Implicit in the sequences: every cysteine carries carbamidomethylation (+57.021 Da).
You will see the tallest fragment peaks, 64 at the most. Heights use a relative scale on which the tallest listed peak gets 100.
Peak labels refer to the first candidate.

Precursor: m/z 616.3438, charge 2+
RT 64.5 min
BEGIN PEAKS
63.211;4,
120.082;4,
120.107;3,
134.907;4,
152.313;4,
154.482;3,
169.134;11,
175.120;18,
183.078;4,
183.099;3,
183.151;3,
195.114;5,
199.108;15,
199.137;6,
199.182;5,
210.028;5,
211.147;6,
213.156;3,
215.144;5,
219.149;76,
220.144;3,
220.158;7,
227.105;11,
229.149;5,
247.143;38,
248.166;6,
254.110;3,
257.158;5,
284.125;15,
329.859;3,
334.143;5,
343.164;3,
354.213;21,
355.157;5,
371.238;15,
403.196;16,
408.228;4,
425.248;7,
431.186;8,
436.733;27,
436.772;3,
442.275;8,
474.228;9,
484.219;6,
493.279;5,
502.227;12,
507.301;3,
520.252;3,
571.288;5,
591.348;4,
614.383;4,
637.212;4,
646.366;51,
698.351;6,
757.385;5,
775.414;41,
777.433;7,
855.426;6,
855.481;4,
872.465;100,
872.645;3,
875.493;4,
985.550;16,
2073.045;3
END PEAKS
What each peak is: y1 +R 175.120, y3 +PV 371.238, y4 +A 442.275, y6 +GF 646.366, y7 +E 775.414, y8 +P 872.465, y8++ 436.733, y9 +L 985.550, y9++ 493.279, b2 +FV 247.143, y2-NH3 257.158, y3-NH3 354.213, y4-NH3 425.248, y7-H2O 757.385, y8-NH3 855.426, a2 219.149, internal PE-CO 199.108, internal PE 227.105, internal PEG 284.125, internal EGF 334.143, internal PEGFA 502.227, F immonium 120.082
Sequences that fit:
#1 FVLPEGFAPVR (confidence 99%)
Calculated mass: 1230.6761 Da
Mass error: -2.5 ppm
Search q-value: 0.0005
Protein's organism: Chlamydomonas reinhardtii
Neutral mass: 1230.673 Da
Stretches of unproven order: F1-V2, G6-F7, P9-V10

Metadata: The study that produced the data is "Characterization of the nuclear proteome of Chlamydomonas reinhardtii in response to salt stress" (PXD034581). The origin of the sample is Chlamydomonas reinhardtii. Nuclei isolated and nuclear proteins extracted (CelLytic PN kit); DTT reduction, iodoacetamide alkylation, trypsin digestion, C18 STAGE-tip desalting; nanoLC (Acquity, BEH130 C18, 85 min gradient) with CaptiveSpray on a Q-TOF maXis 3G, LC-MS/MS. Recorded for this sample: strain: CC-503 cw92 mt+; material: cells; extract: nuclear proteins; medium: TAP medium; time: 24 h. Enzymatic digestion was performed using trypsin. The measurements were made on maXis.